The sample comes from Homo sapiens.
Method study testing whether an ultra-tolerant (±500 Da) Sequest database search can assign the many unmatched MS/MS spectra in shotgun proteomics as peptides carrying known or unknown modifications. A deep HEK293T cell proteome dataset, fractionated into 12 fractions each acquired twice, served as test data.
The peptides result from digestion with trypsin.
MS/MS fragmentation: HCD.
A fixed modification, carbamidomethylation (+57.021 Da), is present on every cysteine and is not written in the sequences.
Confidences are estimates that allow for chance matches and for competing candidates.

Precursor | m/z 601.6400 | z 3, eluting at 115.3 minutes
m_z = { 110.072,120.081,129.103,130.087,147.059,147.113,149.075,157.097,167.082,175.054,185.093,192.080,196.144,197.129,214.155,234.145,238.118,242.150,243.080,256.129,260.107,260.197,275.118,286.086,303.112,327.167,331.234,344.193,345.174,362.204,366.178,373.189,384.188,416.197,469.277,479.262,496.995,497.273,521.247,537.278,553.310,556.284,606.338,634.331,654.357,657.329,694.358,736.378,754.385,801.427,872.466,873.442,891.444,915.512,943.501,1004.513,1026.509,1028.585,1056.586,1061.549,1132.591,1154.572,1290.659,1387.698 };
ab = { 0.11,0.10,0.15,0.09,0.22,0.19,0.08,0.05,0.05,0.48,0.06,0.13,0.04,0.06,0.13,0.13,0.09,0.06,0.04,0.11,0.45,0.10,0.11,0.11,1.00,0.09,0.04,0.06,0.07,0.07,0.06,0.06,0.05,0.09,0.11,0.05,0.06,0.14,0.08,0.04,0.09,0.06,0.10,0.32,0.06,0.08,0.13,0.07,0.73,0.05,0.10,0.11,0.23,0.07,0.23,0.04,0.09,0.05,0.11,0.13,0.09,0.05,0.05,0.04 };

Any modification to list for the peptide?
Yes. The peptide carries the following: carbamylation on the N-terminus.

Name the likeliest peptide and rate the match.
[Carbamyl]-MQLPSAAGLHPTGHQSK [high]

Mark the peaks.
- 303.112: b_2
- 754.385: y_7
- 175.054: b_1
- 891.444: y_8
- 147.059: a_1
- 147.113: y_1
- 129.103: y_1-H2O
- 497.273: int. PSAAGL
- 1061.549: y_10
- 234.145: y_2
- 694.358: y_14++
- 214.155: int. QL-CO
- 110.072: imm(H)
- 256.129: int. PSA
- 275.118: a_2
- 286.086: b_2-NH3
- 238.118: int. PSA-H2O
- 327.167: int. PSAA
- 1132.591: y_11
- 416.197: b_3
- 130.087: y_1-NH3
- 521.247: int. PTGHQ
- 657.329: y_6
- 736.378: y_7-H2O
- 362.204: y_3
- 345.174: y_3-NH3
- 556.284: y_5
- 185.093: int. PS
- 242.150: int. QL
- 344.193: y_3-H2O
- 1290.659: y_13
- 384.188: int. PSAAG
- 167.082: int. PS-H2O
- 157.097: int. PS-CO
- 1387.698: y_14

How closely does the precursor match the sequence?
Calc. m/z 601.6371, error +4.9 ppm.

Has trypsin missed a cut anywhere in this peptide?
Missed cleavages: none.

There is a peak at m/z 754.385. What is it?
The ion at m/z 754.385 is y_7, corresponding to the last 7 residues (PTGHQSK), charge 1+.